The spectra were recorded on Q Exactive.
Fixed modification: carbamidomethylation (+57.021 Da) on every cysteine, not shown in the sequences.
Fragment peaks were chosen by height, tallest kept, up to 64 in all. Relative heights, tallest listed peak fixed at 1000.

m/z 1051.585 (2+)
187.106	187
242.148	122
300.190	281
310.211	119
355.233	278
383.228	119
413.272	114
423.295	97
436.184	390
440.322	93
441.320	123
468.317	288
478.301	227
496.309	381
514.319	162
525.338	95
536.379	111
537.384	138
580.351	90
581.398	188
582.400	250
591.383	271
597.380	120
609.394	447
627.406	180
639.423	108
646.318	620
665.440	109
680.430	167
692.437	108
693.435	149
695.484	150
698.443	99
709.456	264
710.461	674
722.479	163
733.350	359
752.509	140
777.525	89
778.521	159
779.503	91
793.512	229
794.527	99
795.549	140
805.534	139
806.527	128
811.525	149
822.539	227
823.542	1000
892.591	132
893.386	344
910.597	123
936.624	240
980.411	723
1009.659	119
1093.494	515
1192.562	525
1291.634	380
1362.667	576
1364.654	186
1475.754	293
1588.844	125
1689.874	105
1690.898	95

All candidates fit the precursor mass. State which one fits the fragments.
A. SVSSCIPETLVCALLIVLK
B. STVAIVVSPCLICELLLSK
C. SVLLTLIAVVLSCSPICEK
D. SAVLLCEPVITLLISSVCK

C, which is SVLLTLIAVVLSCSPICEK. Tally of matched b and y ions: 1 for A, 0 for B, 20 for C and 0 for D.

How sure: confident, 99%
Fragment annotation:
187.106: b2
300.190: b3
413.272: b4
436.184: y3
496.309: b5-H2O
514.319: b5
609.394: b6-H2O
627.406: b6
646.318: y5
722.479: b7-H2O
733.350: y6
793.512: b8-H2O
794.527: b8-H2O+i
811.525: b8
892.591: b9-H2O
893.386: y7
910.597: b9
980.411: y8
1009.659: b10
1093.494: y9
1192.562: y10
1291.634: y11
1362.667: y12
1475.754: y13
1588.844: y14
1689.874: y15
1690.898: y15+i